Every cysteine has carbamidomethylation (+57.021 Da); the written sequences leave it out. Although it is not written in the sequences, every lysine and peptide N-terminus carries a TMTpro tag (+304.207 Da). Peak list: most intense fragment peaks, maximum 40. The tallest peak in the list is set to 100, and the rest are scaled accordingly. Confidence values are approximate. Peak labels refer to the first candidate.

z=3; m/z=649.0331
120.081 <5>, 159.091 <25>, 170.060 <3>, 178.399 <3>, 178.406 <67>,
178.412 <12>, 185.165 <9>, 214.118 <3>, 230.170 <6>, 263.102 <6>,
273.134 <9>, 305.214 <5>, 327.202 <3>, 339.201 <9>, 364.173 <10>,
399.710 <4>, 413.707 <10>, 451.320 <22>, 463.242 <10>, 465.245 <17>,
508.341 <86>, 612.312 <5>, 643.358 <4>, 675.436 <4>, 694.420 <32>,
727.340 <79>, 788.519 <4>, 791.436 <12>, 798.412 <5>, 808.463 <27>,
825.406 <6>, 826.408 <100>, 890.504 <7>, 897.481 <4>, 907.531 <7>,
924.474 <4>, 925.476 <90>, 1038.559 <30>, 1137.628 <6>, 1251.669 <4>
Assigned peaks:
451.320,y1 +K
508.341,y2 +G
694.420,y3 +W
808.463,y4 +N
907.531,y5 +V
465.245,b1 +C
612.312,b2 +F
727.340,b3 +D
826.408,b4 +V
925.476,b5 +V
1038.559,b6 +L
1137.628,b7 +V
1251.669,b8 +N
339.201,y3-NH3++
791.436,y4-NH3
890.504,y5-NH3
798.412,a4
897.481,a5
643.358,precursor-NH3+++
214.118,internal VN
263.102,internal FD
327.202,internal LVN
120.081,immonium F
159.091,immonium W
305.214,tag ion
Ranking:
#1 CFDVVLVNWGK (99%)
PTMs: only the fixed ones
Molecular formula: C78[13C]14H143N17[15N]4O22S
Explained intensity: 79%
Backbone bonds with an ion: 10 of 10
Protein match: Katanin p80 WD40 repeat-containing subunit B1 (KATNB1, Q9BVA0)
Location: 264-274
Neutral mass: 1944.077 Da

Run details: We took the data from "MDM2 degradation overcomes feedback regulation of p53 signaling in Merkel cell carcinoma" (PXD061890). Sample species: Homo sapiens. Proteolysis was carried out with trypsin. The spectra come from Orbitrap Fusion Lumos, and fragmentation was by HCD.